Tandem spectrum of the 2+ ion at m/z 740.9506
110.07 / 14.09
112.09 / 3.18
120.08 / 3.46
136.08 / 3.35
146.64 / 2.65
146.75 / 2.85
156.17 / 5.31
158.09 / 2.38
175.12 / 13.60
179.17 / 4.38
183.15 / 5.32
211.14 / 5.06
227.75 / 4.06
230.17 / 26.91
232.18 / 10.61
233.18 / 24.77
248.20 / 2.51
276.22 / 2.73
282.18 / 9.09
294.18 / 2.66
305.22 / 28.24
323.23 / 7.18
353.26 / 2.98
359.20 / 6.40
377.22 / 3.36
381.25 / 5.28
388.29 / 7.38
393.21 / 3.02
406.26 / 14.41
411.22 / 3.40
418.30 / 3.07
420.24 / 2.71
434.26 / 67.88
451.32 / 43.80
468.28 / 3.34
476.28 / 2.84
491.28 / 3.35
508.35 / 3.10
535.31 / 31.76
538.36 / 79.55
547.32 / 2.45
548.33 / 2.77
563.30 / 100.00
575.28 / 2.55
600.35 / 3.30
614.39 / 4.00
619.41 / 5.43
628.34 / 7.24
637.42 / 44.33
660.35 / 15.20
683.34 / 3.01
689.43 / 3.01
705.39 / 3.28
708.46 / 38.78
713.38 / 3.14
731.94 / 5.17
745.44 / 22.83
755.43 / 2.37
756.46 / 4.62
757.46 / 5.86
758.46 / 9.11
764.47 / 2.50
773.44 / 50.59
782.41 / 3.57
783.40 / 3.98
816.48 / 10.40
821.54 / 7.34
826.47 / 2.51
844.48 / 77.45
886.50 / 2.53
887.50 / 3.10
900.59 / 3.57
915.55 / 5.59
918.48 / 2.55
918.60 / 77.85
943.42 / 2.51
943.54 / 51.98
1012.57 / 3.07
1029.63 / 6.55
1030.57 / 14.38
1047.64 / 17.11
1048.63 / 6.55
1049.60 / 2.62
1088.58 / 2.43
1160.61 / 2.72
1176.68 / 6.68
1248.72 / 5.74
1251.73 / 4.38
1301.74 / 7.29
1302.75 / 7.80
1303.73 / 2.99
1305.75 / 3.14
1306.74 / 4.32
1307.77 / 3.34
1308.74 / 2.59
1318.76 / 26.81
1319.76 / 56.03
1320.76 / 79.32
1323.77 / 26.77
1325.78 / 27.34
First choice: [TMTpro]-EEPLAVSK[TMTpro]
Chance of being right: 0.99
Modified residues: a TMTpro tag on the N-terminus and a TMTpro tag on K8
Molecular formula: C54[13C]14H115N11[15N]4O20
Calculated monoisotopic mass: 1479.8794 Da
Precursor mass error: +4.9 ppm
Explained intensity: 62%
From protein: Proliferation marker protein Ki-67 (MKI67, P46013)
Protein positions: 2493-2500
Order not shown by the fragments: none
Peaks accounted for: PL-CO internal (183.15), PL internal (211.14), PLA internal (282.18), cleaved tag (305.22), PLAV internal (381.25), a1 (406.26), EPLA internal (411.22), b1 (434.26), y1 (451.32), PLAVS internal (468.28), a2 (535.31), y2 (538.36), b2 (563.30), y3-H2O (619.41), y3 (637.42), b3 (660.35), y4 (708.46), p-H2O++ (731.94), a4 (745.44), b4-H2O (755.43), b4 (773.44), a5 (816.48), y5 (821.54), b5-H2O (826.47), b5 (844.48), y6-H2O (900.59), a6 (915.55), y6 (918.60), b6 (943.54), b7-H2O (1012.57), y7-H2O (1029.63), b7 (1030.57), y7 (1047.64)

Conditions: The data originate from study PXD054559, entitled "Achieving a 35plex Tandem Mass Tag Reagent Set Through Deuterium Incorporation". Organism(s): Homo sapiens. Sample conditions: material: cells. Digested with trypsin. MS2 fragmentation method: HCD.